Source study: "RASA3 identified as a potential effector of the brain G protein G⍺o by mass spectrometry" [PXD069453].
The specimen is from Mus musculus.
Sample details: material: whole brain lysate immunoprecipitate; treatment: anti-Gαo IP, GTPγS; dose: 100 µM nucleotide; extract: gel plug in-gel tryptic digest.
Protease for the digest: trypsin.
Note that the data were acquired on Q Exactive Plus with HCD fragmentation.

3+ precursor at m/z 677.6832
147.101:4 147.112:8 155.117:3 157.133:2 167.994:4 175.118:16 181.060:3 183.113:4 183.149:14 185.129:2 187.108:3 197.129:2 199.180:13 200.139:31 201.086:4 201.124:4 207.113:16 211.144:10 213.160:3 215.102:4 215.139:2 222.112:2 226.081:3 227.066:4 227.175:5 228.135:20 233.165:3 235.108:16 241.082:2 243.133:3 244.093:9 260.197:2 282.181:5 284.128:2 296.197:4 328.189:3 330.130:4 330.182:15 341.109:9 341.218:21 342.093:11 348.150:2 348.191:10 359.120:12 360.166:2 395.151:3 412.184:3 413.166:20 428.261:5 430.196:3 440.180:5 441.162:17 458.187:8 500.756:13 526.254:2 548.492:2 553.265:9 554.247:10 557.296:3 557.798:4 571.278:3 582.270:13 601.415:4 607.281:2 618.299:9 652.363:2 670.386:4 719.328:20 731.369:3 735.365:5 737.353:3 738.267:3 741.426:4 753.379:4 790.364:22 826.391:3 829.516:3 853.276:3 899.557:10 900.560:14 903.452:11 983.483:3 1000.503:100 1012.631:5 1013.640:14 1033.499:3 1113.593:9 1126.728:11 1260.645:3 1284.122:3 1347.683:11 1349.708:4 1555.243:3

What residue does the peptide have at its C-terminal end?
R, arginine.

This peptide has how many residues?
Number of residues: 17.

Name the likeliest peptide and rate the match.
1. QDDVLISFLPLAHMFER	secure

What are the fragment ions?
internal-LA-CO	157.133
y1	175.118
internal-IS-H2O	183.113
internal-LP-CO	183.149
internal-LA	185.129
internal-DV-CO	187.108
internal-LI-CO	199.180
internal-IS	201.124
internal-SF-CO	207.113
internal-LP	211.144
internal-VL	213.160
internal-DV	215.102
b2-H2O	226.081
b2-NH3	227.066
internal-LI	227.175
internal-SF	235.108
b2	244.093
internal-PLA	282.181
internal-DVL	328.189
internal-DDV	330.130
internal-ISF-H2O	330.182
b3-H2O	341.109
b3-NH3	342.093
internal-ISF	348.191
b3	359.120
y5^2+	360.166
a4	430.196
b4-H2O	440.180
b4-NH3	441.162
b4	458.187
y8^2+	500.756
b5-H2O	553.265
b5-NH3	554.247
y9^2+	557.296
y9^2+ iso1	557.798
b5	571.278
y4	582.270
y5	719.328
b7-H2O	753.379
y6	790.364
y7	903.452
y8-NH3	983.483
y8	1000.503
y9	1113.593
y10	1260.645
y11	1347.683